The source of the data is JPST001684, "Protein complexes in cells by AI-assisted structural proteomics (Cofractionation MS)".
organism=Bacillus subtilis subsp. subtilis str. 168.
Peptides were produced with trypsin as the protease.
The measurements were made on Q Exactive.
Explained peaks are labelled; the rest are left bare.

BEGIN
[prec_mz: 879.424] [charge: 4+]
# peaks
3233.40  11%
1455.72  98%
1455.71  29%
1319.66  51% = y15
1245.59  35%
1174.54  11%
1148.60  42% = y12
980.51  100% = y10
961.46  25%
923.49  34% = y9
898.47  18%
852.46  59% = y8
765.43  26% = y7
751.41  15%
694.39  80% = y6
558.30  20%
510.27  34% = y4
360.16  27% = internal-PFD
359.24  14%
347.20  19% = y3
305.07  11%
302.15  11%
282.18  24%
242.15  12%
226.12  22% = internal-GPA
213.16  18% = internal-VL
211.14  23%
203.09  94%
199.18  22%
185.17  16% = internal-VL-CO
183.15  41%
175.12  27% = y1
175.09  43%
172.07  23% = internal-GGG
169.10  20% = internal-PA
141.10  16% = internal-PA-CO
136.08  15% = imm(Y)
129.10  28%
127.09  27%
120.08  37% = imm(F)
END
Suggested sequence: MGSGTDASEFADKEPFDVLVVGGGPAGASAAIYTAR (90%)
Theoretical neutral mass: 3513.6722 Da | Explained intensity: 52% | Bonds covered: 10 of 35 | Protein: NADH dehydrogenase (ahpF, P42974) | Location: 194-229 | Stretches of unproven order: M1-V21, P25-A26, A31-I32, T34-A35